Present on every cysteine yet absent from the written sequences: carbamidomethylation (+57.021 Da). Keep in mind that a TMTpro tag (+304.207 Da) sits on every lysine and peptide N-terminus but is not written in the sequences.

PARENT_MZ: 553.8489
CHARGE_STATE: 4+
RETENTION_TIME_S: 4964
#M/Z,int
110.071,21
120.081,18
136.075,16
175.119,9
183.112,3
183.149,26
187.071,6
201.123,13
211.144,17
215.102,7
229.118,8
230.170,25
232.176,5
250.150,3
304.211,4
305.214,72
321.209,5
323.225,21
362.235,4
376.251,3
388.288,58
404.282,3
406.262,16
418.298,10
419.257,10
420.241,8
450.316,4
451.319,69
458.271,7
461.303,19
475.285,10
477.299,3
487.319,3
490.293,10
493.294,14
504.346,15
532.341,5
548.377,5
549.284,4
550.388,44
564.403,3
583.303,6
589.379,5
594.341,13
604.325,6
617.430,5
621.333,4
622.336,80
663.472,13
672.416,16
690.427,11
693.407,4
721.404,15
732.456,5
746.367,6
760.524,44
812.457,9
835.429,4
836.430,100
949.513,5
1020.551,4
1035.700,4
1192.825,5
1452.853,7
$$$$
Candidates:
1. TSEVDLAKPLVK | 0.99
Modifications: only the fixed ones | Theoretical neutral mass: 2211.3660 Da | Precursor error: +0.2 ppm | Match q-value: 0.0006 | Precursor neutral mass: 2211.366 Da
Peak identities: 836.43 b5, 622.34 b3, 305.21 tag ion, 451.32 y1, 760.52 y4, 550.39 y2, 183.15 internal-PL-CO, 211.14 internal-PL, 406.26 b1, 721.40 b4, 504.35 internal-AK, 493.29 b2, 663.47 y3, 201.12 internal-EV-CO, 594.34 a3, 475.29 b2-H2O, 229.12 internal-EV, 215.10 internal-VD, 1452.85 b8, 604.33 b3-H2O, 949.51 b6, 617.43 internal-LAK, 732.46 internal-DLAK, 1192.83 y5, 1020.55 b7, 693.41 a4

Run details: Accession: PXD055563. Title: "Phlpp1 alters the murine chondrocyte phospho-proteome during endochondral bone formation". The material is from Mus musculus. Sample details: material: chondrocytes; extract: total protein (unenriched); fraction: 12. The protein sample was treated with trypsin for digestion. Mass spectrometer: Orbitrap Fusion Lumos.